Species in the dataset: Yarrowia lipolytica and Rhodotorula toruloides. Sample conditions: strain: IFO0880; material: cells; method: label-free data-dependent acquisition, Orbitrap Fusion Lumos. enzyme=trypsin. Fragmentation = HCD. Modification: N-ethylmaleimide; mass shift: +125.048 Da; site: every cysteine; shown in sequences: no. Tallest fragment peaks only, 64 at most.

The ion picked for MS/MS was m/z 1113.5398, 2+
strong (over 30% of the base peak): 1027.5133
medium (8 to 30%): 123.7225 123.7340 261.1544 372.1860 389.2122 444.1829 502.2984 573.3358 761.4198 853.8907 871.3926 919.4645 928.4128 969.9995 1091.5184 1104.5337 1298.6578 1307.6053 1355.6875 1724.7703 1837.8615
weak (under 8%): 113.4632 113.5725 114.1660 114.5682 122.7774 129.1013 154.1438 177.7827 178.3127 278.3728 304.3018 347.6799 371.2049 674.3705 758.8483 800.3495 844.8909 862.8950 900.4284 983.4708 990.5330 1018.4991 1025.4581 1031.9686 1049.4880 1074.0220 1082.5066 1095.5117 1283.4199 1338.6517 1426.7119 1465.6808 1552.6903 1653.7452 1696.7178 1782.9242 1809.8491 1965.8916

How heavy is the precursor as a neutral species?
A neutral mass of 2225.065 Da follows from (m/z − 1.00728) × 2.

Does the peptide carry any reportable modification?
Modifications to report: none.

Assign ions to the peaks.
261.1544 -> y(2) +NK, 389.2122 -> y(3) +Q, 502.2984 -> y(4) +L, 573.3358 -> y(5) +A, 674.3705 -> y(6) +T, 761.4198 -> y(7) +S, 990.5330 -> y(10) +AGT, 1298.6578 -> y(13) +PPN, 1355.6875 -> y(14) +G, 1426.7119 -> y(15) +A, 1782.9242 -> y(19), 969.9995 -> y(20)²⁺ +R, 1027.5133 -> y(21)²⁺ +D, 444.1829 -> b(4), 800.3495 -> b(8), 871.3926 -> b(9) +A, 928.4128 -> b(10) +G, 1025.4581 -> b(11) +P, 1307.6053 -> b(14) +PNA, 1465.6808 -> b(16) +GT, 1552.6903 -> b(17) +S, 1653.7452 -> b(18) +T, 1724.7703 -> b(19) +A, 862.8950 -> b(19)²⁺, 1837.8615 -> b(20) +L, 1965.8916 -> b(21) +Q, 983.4708 -> b(21)²⁺, 129.1013 -> y(1)-H2O, 371.2049 -> y(3)-H2O, 372.1860 -> y(3)-NH3, 1338.6517 -> y(14)-NH3, 1018.4991 -> y(21)-H2O²⁺, 853.8907 -> b(19)-H2O²⁺, 1031.9686 -> b(22)-NH3²⁺, 1104.5337 -> p-H2O²⁺

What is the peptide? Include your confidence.
GDDRPTSAAGPPNAGTSTALQNK - very strong, 99%

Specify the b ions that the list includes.
b4, b8, b9, b10, b11, b14, b16, b17, b18, b19, b20 and b21.

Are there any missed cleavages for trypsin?
The peptide contains none.

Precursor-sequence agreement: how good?
The calculated value is m/z 1113.5409, and the resulting error is -1.0 ppm.

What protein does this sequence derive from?
Ribonuclease H (AAT19DRAFT_15433, A0A2T0A7G3, Rhodotorula toruloides), residues 54 to 76 (other genes whose proteins hold it: 1).